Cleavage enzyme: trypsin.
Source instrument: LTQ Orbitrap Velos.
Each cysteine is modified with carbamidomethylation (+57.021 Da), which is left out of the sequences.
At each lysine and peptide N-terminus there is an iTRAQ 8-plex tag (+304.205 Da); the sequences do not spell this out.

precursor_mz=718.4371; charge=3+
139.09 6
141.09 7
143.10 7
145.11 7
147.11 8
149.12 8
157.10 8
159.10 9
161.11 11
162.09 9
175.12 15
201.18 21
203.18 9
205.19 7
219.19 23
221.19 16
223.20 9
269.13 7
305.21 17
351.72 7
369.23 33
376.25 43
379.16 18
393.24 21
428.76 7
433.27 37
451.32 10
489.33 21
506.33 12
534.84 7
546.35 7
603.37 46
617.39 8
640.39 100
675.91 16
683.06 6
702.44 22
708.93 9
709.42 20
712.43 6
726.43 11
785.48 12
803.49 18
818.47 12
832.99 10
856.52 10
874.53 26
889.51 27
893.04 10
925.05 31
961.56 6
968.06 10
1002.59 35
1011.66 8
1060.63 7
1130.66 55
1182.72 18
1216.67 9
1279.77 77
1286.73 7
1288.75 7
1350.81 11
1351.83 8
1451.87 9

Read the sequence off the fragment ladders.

Precursor neutral mass is 2152.289 Da (m/z 718.4371, charge state 3+).

From the C-terminus, the y series, with water plus one proton (19.018) as its origin:
y1 175.12: +156.10 = R
y3 369.23: +194.11 = a gap consistent with P + P
y? 1011.66: +642.43 = a gap, left open
y? 1182.72: +171.06 = a gap (could be G + N, in either order)
y? 1279.77: +97.05 = P
y? 1350.81: +71.04 = A
y? 1451.87: +101.06 = T
From the last y ion to the whole peptide (MH+): 701.43 = a gap, left open

b fragments, read from the N-terminus, starting with one proton (1.007):
b1 376.25: +375.24 = A with the terminal +304.21
b2 489.33: +113.08 = L/I
b3 603.37: +114.04 = N
b4 702.44: +99.07 = V
b5 803.49: +101.05 = T
b6 874.53: +71.04 = A

So far the sequence reads ALNVTAP[171.06][642.43][194.11]R, with masses in place of the unread parts. L is written for L/I.

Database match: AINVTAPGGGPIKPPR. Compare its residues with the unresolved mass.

171.06: GGG, 171.064 by calculation
642.43: PIK[+304.2054], 642.437 by calculation
194.11: PP, 194.106 by calculation
The whole peptide comes to 2152.294 Da, against 2152.289 measured.

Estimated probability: 0.99
Peak identities:
175.12  y1
269.13  int PGGG
305.21  cleaved tag
369.23  y3
376.25  b1
489.33  b2
506.33  y6++
534.84  y7++
603.37  b3
640.39  y10++
675.91  y11++
702.44  b4
712.43  precursor-H2O+++
726.43  y12++
785.48  b5-H2O
803.49  b5
832.99  y14++
856.52  b6-H2O
874.53  b6
893.04  b13++
1011.66  y6
1182.72  y9
1279.77  y10
1350.81  y11
1451.87  y12